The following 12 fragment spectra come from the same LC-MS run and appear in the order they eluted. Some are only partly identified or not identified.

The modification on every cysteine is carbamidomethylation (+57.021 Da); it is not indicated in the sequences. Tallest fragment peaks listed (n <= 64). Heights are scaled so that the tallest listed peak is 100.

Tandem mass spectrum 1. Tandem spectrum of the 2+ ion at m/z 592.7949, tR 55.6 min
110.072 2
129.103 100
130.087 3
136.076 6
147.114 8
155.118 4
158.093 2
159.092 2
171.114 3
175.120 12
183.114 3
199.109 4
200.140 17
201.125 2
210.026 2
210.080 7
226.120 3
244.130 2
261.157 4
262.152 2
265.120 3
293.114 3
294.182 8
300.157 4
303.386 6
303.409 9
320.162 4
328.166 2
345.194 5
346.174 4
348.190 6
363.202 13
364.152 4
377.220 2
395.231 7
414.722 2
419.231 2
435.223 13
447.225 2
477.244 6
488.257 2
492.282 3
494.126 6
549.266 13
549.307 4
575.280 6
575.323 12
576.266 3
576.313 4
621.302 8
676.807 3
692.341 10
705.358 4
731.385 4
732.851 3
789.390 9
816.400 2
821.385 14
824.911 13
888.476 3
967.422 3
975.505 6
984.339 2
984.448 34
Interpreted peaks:
- 129.103: y1-18
- 130.087: y1-17
- 136.076: imm. Y
- 147.114: y1
- 159.092: imm. W
- 183.114: b2-17
- 200.140: b2
- 244.130: y2-17
- 261.157: y2
- 345.194: b3-18
- 348.190: y3
- 363.202: b3
- 364.152: internal-YEA
- 435.223: y4
- 621.302: y5
- 692.341: y6
- 821.385: y7
- 967.422: y8-17
- 984.448: y8
Best hit: AKYEAWSSNK with an M+1 precursor
Posterior probability: 99%

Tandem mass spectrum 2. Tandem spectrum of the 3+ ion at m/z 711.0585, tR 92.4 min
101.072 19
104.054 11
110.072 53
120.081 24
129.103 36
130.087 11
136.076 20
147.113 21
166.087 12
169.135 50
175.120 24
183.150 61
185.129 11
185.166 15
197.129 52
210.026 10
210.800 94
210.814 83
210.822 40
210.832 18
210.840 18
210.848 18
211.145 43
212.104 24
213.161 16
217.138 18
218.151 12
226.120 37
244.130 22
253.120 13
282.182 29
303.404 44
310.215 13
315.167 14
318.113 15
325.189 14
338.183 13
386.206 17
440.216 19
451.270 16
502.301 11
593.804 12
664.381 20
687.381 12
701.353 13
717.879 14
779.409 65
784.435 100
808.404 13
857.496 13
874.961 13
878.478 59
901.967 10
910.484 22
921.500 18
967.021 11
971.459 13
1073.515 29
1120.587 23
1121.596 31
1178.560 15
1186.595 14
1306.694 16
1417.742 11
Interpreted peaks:
- 101.072: imm. Q
- 110.072: imm. H
- 129.103: y1-18
- 130.087: y1-17
- 147.113: y1
- 169.135: a2
- 197.129: b2
- 218.151: y2
- 282.182: internal-PLA
- 310.215: b3
- 315.167: y3-17
- 386.206: internal-LASN
- 502.301: y5
- 687.381: y7
- 717.879: y14^2
- 784.435: y8
- 874.961: y17^2
- 901.967: y18-17^2
- 910.484: y18^2
- 921.500: y9
- 967.021: y19^2
- 1120.587: y11
- 1121.596: y11+i
- 1306.694: y13
Best hit: VPLASNIQSVAQHPNAGLNAK with an M+2 precursor
Posterior probability: 99%
Protein: Protein lethal(3)malignant blood neoplasm 1 (l(3)mbn, P52302)

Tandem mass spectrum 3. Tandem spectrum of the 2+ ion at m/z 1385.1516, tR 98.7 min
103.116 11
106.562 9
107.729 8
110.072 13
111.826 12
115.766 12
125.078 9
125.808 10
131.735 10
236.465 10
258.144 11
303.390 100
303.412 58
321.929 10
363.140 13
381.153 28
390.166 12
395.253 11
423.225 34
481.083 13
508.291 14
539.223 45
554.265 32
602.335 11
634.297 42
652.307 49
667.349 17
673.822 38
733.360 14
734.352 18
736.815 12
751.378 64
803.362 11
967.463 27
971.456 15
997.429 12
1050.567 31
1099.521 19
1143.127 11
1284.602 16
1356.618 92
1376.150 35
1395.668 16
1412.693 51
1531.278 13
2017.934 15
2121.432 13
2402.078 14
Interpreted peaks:
- 110.072: imm. H
- 258.144: y2-18
- 363.140: b3-18
- 381.153: b3
- 390.166: internal-PYE
- 423.225: y3
- 539.223: b5
- 554.265: y4
- 634.297: b6-18
- 652.307: b6
- 667.349: y5
- 733.360: b7-18
- 734.352: b7-17
- 751.378: b7
- 967.463: y8
- 971.456: b9
- 1099.521: b10
- 1284.602: b12
- 1356.618: y11
- 1376.150: prec-17^2
- 1395.668: b13-17
- 1412.693: b13
- 2017.934: y17
Best hit: NEHGTIVGYQNAKPYEGENLMFEK with an M+1 precursor
Posterior probability: 90%
Protein: Glutamate dehydrogenase, mitochondrial (Gdh, P54385)

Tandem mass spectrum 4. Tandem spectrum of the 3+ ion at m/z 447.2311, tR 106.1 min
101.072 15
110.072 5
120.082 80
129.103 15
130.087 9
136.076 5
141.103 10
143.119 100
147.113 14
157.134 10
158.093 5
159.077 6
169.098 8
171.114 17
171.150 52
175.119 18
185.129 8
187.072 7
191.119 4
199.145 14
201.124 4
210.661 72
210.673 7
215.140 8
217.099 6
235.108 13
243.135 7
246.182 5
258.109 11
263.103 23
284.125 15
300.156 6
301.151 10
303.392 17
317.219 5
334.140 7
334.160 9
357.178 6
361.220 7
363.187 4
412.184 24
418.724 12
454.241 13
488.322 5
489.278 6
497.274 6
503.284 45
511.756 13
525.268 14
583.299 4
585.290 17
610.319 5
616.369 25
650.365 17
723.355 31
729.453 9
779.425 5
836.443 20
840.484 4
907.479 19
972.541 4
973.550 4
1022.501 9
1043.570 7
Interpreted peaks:
- 101.072: imm. Q
- 110.072: imm. H
- 120.082: imm. F
- 143.119: a2
- 158.093: y1-17
- 171.114: b2
- 175.119: y1
- 300.156: internal-DAL
- 334.140: internal-FDA
- 361.220: y3
- 418.724: y7^2
- 454.241: y8^2
- 489.278: y4
- 511.756: y9^2
- 585.290: y10^2
- 723.355: y6
- 836.443: y7
- 907.479: y8
- 1022.501: y9
Best hit: GLFDALD(-18.01)HQSVR
Posterior probability: 90%
Precursor mass error: +2.6 ppm | Protein: Cytochrome c1, heme protein, mitochondrial (Cyt-c1, Q9VRL0)

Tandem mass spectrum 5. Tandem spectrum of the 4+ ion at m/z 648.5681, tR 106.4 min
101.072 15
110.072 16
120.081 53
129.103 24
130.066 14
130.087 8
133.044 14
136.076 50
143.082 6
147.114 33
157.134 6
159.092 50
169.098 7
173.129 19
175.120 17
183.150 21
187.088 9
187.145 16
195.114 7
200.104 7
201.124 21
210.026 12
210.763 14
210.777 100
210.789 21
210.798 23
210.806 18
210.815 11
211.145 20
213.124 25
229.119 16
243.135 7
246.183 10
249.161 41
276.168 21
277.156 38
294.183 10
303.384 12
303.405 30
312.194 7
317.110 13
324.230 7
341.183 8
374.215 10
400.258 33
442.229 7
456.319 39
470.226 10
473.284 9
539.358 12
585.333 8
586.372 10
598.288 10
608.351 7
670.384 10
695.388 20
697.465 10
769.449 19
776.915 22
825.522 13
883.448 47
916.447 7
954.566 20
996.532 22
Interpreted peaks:
- 110.072: imm. H
- 129.103: y1-18
- 130.087: y1-17
- 133.044: imm. C(cam)
- 136.076: imm. Y
- 147.114: y1
- 159.092: imm. W
- 246.183: y2
- 276.168: b5-18^2
- 294.183: internal-PIT-18
- 312.194: internal-PIT
- 317.110: internal-SND
- 341.183: b3-18
- 400.258: y4
- 442.229: y9^2
- 608.351: y6
- 670.384: b6
- 695.388: y7
- 769.449: b7
- 883.448: y9
- 996.532: y10
Best hit: TEKPITVWCSNDYLGMSAHPGVK with an M+1 precursor
Posterior probability: 70%
Alternative assignments: TEKPITVWCSN(+0.98)DYLGMSAHPGVK 20%
Protein: 5-aminolevulinate synthase (Alas, Q8T4G6)

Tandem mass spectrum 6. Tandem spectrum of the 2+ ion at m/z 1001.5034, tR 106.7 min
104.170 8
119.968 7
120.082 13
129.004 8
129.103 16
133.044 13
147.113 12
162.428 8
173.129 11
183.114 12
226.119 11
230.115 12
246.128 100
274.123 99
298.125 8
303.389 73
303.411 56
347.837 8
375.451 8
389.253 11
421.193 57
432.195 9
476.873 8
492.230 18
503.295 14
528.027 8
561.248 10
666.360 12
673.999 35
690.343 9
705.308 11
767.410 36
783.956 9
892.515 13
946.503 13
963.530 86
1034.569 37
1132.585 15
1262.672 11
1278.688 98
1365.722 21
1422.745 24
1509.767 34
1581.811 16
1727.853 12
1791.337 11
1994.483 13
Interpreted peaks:
- 120.082: imm. F
- 129.103: y1-18
- 133.044: a1
- 147.113: y1
- 246.128: a2
- 274.123: b2
- 389.253: y3
- 421.193: b3
- 492.230: b4
- 503.295: y4
- 561.248: b5-18
- 666.360: y5
- 705.308: b7-18
- 767.410: y6
- 946.503: y8-17
- 963.530: y8
- 1034.569: y9
- 1278.688: y11
- 1365.722: y12
- 1422.745: y13
- 1509.767: y14
Best hit: CIFASGSPFAPVTYNNKK with an M+1 precursor
Posterior probability: 99%

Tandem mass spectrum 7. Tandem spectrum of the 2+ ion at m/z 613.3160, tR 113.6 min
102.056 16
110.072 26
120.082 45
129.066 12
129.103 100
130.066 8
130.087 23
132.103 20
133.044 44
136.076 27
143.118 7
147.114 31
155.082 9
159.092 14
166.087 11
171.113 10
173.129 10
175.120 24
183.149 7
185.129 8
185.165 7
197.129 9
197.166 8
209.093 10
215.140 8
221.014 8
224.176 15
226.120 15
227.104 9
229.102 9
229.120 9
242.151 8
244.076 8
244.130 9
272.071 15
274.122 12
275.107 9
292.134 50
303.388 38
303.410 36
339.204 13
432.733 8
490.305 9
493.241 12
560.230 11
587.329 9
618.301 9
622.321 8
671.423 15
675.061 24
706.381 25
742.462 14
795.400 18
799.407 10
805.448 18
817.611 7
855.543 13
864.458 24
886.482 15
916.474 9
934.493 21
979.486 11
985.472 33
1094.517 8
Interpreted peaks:
- 102.056: imm. E
- 120.082: imm. F
- 132.103: y1
- 133.044: imm. C(cam)
- 274.122: y2-18
- 292.134: y2
- 490.305: b4
- 706.381: b6
- 805.448: b7
- 916.474: b8-18
- 934.493: b8
- 1094.517: b9
Best hit: KFTISEVECL
Posterior probability: 99%
Precursor mass error: +9.3 ppm | Protein: GH08937p (ND-24, Q7JYN2)

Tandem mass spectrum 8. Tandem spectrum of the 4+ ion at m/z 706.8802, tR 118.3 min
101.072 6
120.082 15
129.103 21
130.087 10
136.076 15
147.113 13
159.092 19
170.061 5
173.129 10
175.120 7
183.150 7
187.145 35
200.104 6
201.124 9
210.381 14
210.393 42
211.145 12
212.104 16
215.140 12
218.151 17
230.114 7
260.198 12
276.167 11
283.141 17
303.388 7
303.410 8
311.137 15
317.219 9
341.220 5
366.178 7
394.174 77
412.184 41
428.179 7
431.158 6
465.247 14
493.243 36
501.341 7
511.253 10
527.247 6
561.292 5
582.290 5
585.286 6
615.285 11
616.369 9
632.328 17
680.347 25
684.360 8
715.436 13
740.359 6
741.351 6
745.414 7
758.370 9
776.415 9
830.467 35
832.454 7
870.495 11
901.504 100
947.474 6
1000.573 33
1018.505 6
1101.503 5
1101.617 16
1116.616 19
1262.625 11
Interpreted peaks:
- 136.076: imm. Y
- 175.120: y1
- 187.145: a2
- 215.140: b2
- 276.167: y2
- 615.285: y5
- 776.415: y13^2
Best hit: TLVDPNDKYLLPLIEKENLSHDTR with an M+1 precursor
Posterior probability: 45%
Alternative assignments: TLVDPN(+0.98)DKYLLPLIEKENLSHDTR 10%; another sequence or form 45%

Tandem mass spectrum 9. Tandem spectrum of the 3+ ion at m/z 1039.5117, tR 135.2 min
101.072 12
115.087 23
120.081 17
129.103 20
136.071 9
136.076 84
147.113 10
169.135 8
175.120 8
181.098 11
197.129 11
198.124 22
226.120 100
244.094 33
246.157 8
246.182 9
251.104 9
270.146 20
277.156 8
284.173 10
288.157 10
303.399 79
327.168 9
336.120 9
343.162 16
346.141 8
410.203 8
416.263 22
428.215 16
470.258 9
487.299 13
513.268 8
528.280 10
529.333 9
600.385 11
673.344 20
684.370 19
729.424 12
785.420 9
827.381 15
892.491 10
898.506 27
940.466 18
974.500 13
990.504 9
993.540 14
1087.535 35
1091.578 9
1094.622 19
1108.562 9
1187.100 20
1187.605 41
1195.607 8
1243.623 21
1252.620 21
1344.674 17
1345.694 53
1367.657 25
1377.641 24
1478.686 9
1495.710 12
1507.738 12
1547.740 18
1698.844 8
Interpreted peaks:
- 101.072: imm. Q
- 120.081: imm. F
- 136.076: imm. Y
- 175.120: y1
- 226.120: b2-18
- 246.157: y2
- 416.263: y4
- 487.299: y5
- 528.280: b5
- 600.385: y6
- 684.370: b7
- 729.424: y7
- 785.420: b8
- 892.491: y8
- 898.506: b9
- 993.540: y9
- 1094.622: b11
- 1108.562: y10
- 1195.607: y11
- 1252.620: y12
- 1367.657: y13
- 1478.686: y14-17
- 1495.710: y14
Best hit: KDNVAGVTLPVFESYQDGSDTYELAGLAR with an M+1 precursor
Posterior probability: 75%
Alternative assignments: KDNVAGVTLPVFESYQ(+0.98)DGSDTYELAGLAR 15%
Protein: V-type proton ATPase subunit D 1 (Vha36-1, Q9V7D2)

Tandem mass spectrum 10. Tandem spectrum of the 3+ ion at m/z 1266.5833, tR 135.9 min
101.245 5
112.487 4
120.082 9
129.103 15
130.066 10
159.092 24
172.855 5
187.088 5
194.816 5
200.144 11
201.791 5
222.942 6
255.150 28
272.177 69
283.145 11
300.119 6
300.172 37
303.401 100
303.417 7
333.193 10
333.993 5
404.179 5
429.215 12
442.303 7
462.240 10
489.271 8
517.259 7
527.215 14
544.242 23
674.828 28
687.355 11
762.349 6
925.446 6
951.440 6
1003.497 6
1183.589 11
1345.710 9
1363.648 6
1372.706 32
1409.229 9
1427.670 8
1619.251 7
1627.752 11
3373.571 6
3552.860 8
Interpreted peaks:
- 120.082: imm. F
- 129.103: y1-18
- 159.092: imm. W
- 272.177: a2
- 300.119: internal-PDS
- 300.172: b2
- 333.193: y2
- 429.215: b3
- 462.240: y3
- 544.242: b4
- 762.349: y6
- 1003.497: y17^2
- 1183.589: y20^2
- 1427.670: y24^2
- 1619.251: y28-17^2
- 1627.752: y28^2
Best hit: WLEDPDSTETEEFVNAQN(+0.98)SISRPFLENGEEWK
Posterior probability: 55%
Alternative assignments: WLEDPDSTETEEFVN(+0.98)AQNSISRPFLENGEEWK 15%; WLEDPDSTETEEFVNAQ(+0.98)NSISRPFLENGEEWK 10%; WLEDPDSTETEEFVNAQNSISRPFLEN(+0.98)GEEWK 5%; another sequence or form 15%

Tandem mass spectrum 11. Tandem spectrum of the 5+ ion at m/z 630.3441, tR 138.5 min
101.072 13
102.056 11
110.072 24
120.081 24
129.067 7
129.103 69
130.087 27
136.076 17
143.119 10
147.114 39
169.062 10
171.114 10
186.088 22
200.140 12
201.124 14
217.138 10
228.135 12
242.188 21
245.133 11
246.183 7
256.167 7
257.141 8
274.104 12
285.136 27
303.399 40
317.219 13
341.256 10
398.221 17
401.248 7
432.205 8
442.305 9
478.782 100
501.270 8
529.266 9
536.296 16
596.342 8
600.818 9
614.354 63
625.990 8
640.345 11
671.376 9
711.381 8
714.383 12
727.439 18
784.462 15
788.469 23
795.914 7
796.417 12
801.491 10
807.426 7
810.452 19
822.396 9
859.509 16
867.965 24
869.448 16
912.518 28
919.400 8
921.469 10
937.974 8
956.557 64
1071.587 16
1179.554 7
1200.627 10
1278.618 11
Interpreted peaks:
- 101.072: imm. Q
- 102.056: imm. E
- 110.072: imm. H
- 120.081: imm. F
- 129.103: y1-18
- 130.087: y1-17
- 136.076: imm. Y
- 143.119: internal-LG-28
- 147.114: y1
- 171.114: internal-LG
- 186.088: internal-GQ
- 200.140: internal-QV-28
- 201.124: internal-VT
- 228.135: internal-QV
- 242.188: b2
- 246.183: y2
- 257.141: internal-FH-28
- 274.104: internal-TGD
- 285.136: internal-FH
- 317.219: y3
- 341.256: b3
- 398.221: internal-LFH
- 432.205: internal-FHF
- 442.305: b4
- 478.782: y9^2
- 536.296: y10^2
- 596.342: b6-18
- 600.818: y11^2
- 614.354: b6
- 640.345: internal-PASIRD
- 714.383: y13^2
- 727.439: b7
- 784.462: b8
- 788.469: y7
- 795.914: y14^2
- 796.417: y14^2+i
- 859.509: y8
- 869.448: y15^2
- 912.518: b9
- 937.974: y16^2
- 956.557: y9
- 1071.587: y10
- 1200.627: y11
Best hit: LKVTGDLGQVLFHFYNLEDPASIRDAVK with an M+2 precursor
Posterior probability: 99%

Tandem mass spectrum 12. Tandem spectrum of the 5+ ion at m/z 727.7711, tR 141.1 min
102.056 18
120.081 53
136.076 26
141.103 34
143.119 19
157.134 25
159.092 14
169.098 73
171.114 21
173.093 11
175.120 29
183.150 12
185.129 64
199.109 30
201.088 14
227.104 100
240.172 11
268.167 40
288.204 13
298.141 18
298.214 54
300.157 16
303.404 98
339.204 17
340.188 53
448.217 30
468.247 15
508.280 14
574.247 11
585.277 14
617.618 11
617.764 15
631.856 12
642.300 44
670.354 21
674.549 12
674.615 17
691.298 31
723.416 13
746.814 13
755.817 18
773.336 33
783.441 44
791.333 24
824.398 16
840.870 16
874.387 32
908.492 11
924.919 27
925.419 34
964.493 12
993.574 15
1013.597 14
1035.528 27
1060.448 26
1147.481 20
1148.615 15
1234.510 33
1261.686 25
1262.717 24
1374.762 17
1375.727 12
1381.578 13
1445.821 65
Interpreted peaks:
- 102.056: imm. E
- 120.081: imm. F
- 141.103: internal-AP-28
- 143.119: internal-AV-28
- 157.134: a2
- 169.098: internal-AP
- 171.114: internal-AV
- 173.093: internal-AE-28
- 175.120: y1
- 185.129: b2
- 199.109: internal-PE-28
- 201.088: internal-AE
- 227.104: internal-PE
- 268.167: internal-PAV
- 298.141: internal-APE
- 298.214: b3
- 300.157: internal-VAE
- 339.204: internal-PAVA
- 340.188: internal-PEL
- 448.217: y4
- 468.247: internal-PAVAE
- 508.280: internal-PELPA
- 574.247: y11^2
- 585.277: y5
- 617.764: y12^2
- 642.300: y6
- 691.298: y13^2
- 723.416: b13^2
- 746.814: y14-18^2
- 755.817: y14^2
- 773.336: y7
- 791.333: y15^2
- 840.870: y16^2
- 874.387: y8
- 924.919: y18^2
- 925.419: y18^2+i
- 1060.448: y10
- 1147.481: y11
- 1234.510: y12
- 1261.686: b11
- 1381.578: y13
- 1445.821: b13
Best hit: LALLSTFRPDFLAPELPAVAEFSSGETMGHSADR with an M+2 precursor
Posterior probability: 99%
Protein: acetyl-CoA C-acyltransferase (Mtpbeta, O77466)

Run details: The sample is from Drosophila melanogaster. Larvae grown on holidic food with light or isotope-labelled serine; total larval proteins reduced, alkylated, trypsin-digested, desalted on C18; LC-MS/MS on Q Exactive HF. The peptides result from digestion with trypsin. Fragmentation was carried out by HCD.